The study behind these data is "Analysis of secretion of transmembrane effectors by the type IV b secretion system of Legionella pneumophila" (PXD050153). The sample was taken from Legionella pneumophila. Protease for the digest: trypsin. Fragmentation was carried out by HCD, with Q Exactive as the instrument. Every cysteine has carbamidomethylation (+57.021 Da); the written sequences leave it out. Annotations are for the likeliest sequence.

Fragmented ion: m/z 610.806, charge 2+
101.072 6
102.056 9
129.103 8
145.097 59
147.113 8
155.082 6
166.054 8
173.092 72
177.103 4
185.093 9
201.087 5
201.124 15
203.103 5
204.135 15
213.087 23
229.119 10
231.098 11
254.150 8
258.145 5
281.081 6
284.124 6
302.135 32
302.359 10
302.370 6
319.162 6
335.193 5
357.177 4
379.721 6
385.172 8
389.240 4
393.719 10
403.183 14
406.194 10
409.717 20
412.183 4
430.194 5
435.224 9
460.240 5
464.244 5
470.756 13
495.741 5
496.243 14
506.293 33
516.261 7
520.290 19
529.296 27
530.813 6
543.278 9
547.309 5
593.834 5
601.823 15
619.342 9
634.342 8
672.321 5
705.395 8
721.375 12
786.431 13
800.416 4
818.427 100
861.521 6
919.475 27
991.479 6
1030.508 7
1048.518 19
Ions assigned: y1 (147.113), y3 (389.240), y5 (547.309), y6 (634.342), y7 (721.375), y8 (818.427), y8 2+ (409.717), y9 (919.475), y9 2+ (460.240), y10 (1048.518), b2 (173.092), b3 (302.135), b4 (403.183), y1-H2O (129.103), y2-H2O (258.145), y5-H2O (529.296), y8-H2O (800.416), y10-H2O (1030.508), b2-H2O (155.082), b3-H2O (284.124), b4-H2O (385.172), a2 (145.097), internal PS (185.093), internal AE (201.087), internal ET-CO (203.103), internal ET-H2O (213.087), internal ET (231.098), internal PSSSA (430.194), internal PSSSAI (543.278), imm(E) (102.056)
Putative peptide: TAETPSSSAIEK, firm
Mods: none
Chemical formula: C50H85N13O22
Calculated monoisotopic mass: 1219.5932 Da
Explained intensity: 63%
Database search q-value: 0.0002
Measured neutral mass: 1219.597 Da